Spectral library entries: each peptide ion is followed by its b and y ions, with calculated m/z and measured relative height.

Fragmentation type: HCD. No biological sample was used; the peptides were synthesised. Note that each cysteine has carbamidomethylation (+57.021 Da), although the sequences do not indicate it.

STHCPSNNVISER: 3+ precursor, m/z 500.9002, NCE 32
mz[175.119]=12 y1
mz[189.087]=2 b2
mz[252.642]=2 y4^2
mz[304.162]=2 y2
mz[326.146]=4 b3
mz[335.634]=1 b6^2
mz[391.194]=44 y3
mz[392.656]=2 b7^2
mz[449.677]=10 b8^2
mz[486.177]=13 b4
mz[499.211]=3 b9^2
mz[504.278]=100 y4
mz[603.346]=11 y5
mz[670.261]=3 b6
mz[717.389]=6 y6
mz[784.304]=7 b7
mz[831.432]=2 y7
mz[898.347]=14 b8
mz[997.416]=2 b9

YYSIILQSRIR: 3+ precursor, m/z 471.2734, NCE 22
mz[327.134]=9 b2
mz[386.743]=2 y6^2
mz[414.166]=2 b3
mz[443.285]=7 y7^2
mz[499.827]=7 y8^2
mz[543.343]=100 y9^2
mz[624.875]=19 y10^2

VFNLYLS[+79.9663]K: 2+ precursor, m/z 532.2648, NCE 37
mz[147.113]=39 y1
mz[247.144]=100 b2
mz[314.111]=32 y2
mz[361.187]=56 b3
mz[474.271]=25 b4
mz[590.259]=14 y4
mz[817.386]=17 y6

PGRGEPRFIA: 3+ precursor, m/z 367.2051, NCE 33
mz[155.081]=1 b2
mz[203.139]=2 y2
mz[249.127]=9 b5^2
mz[297.653]=2 b6^2
mz[311.183]=2 b3
mz[366.706]=4 y6^2
mz[368.204]=1 b4
mz[375.704]=100 b7^2
mz[449.238]=19 b8^2
mz[473.267]=1 y8^2
mz[497.247]=19 b5
mz[501.778]=48 y9^2
mz[505.780]=4 b9^2
mz[594.299]=1 b6
mz[603.361]=17 y5
mz[789.425]=4 y7

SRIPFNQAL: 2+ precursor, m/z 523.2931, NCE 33
mz[132.102]=48 y1
mz[203.139]=36 y2
mz[227.642]=16 b4^2
mz[244.140]=38 b2
mz[301.176]=6 b5^2
mz[331.198]=2 y3
mz[357.224]=88 b3
mz[358.198]=68 b6^2
mz[422.227]=58 b7^2
mz[445.241]=2 y4
mz[454.277]=5 b4
mz[457.746]=21 b8^2
mz[601.346]=100 b5
mz[689.362]=5 y6
mz[715.389]=90 b6
mz[802.446]=2 y7
mz[843.447]=76 b7
mz[914.484]=24 b8

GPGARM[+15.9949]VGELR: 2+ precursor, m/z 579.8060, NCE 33
mz[155.081]=5 b2
mz[175.119]=33 y1
mz[212.103]=2 b3
mz[283.140]=2 b4
mz[288.203]=100 y2
mz[439.241]=7 b5
mz[474.267]=7 y4
mz[573.336]=6 y5
mz[720.371]=2 y6
mz[871.409]=26 b9
mz[984.493]=6 b10

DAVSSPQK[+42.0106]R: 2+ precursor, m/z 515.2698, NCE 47
mz[175.119]=41 y1
mz[187.071]=75 b2
mz[285.672]=20 y4^2
mz[286.140]=7 b3
mz[345.224]=11 y2
mz[473.283]=15 y3
mz[570.336]=66 y4
mz[657.368]=35 y5
mz[744.400]=100 y6
mz[843.468]=11 y7

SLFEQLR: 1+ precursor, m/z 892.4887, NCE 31
mz[175.119]=100 y1
mz[201.123]=21 b2
mz[288.203]=16 y2
mz[348.192]=36 b3
mz[416.262]=59 y3
mz[477.234]=32 b4
mz[545.304]=10 y4
mz[605.293]=29 b5
mz[718.377]=10 b6

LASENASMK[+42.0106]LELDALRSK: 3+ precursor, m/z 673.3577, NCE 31
mz[147.113]=5 y1
mz[185.128]=29 b2
mz[272.160]=6 b3
mz[390.246]=5 y3
mz[574.367]=22 y5
mz[607.859]=13 y10^2
mz[673.379]=49 y11^2
mz[689.394]=25 y6
mz[716.895]=34 y12^2
mz[752.414]=28 y13^2
mz[802.478]=26 y7
mz[809.435]=43 y14^2
mz[814.914]=18 b15^2
mz[873.956]=20 y15^2
mz[917.472]=100 y16^2
mz[931.521]=26 y8
mz[952.991]=49 y17^2
mz[1044.605]=35 y9
mz[1214.710]=19 y10
mz[1345.751]=8 y11
mz[1432.783]=6 y12

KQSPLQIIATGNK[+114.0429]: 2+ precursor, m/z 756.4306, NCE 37
mz[257.161]=14 b2
mz[261.156]=100 y1
mz[341.698]=5 b6^2
mz[344.193]=22 b3
mz[375.199]=37 y2
mz[398.240]=5 b7^2
mz[432.220]=27 y3
mz[533.268]=25 y4
mz[554.330]=10 b5
mz[604.305]=20 y5
mz[682.388]=25 b6
mz[717.389]=8 y6
mz[795.472]=34 b7
mz[830.473]=2 y7
mz[908.556]=18 b8
mz[979.594]=9 b9
mz[1080.641]=4 b10
mz[1137.663]=3 b11
mz[1251.706]=5 b12

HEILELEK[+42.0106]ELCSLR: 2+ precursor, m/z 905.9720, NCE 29
mz[175.119]=7 y1
mz[267.109]=100 b2
mz[375.235]=6 y3
mz[380.193]=50 b3
mz[493.277]=23 b4
mz[535.266]=8 y4
mz[622.320]=37 b5
mz[648.350]=18 y5
mz[735.404]=15 b6
mz[777.392]=18 y6
mz[864.446]=7 b7
mz[947.498]=30 y7
mz[1034.552]=7 b8
mz[1076.541]=42 y8
mz[1163.594]=5 b9
mz[1189.625]=48 y9
mz[1276.678]=5 b10
mz[1318.667]=53 y10
mz[1431.751]=59 y11
mz[1544.835]=75 y12
mz[1673.878]=19 y13

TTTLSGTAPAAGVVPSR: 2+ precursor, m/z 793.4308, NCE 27
mz[203.103]=4 b2
mz[304.150]=8 b3
mz[359.204]=34 y3
mz[417.234]=4 b4
mz[427.248]=2 y9^2
mz[458.272]=13 y4
mz[504.266]=4 b5
mz[561.288]=1 b6
mz[614.362]=9 y6
mz[641.859]=2 y14^2
mz[662.336]=2 b7
mz[685.399]=5 y7
mz[692.383]=1 y15^2
mz[733.373]=4 b8
mz[756.436]=2 y8
mz[853.489]=100 y9
mz[924.526]=25 y10
mz[1025.574]=13 y11
mz[1082.595]=30 y12
mz[1128.589]=1 b13
mz[1169.627]=36 y13
mz[1282.711]=5 y14
mz[1383.759]=2 y15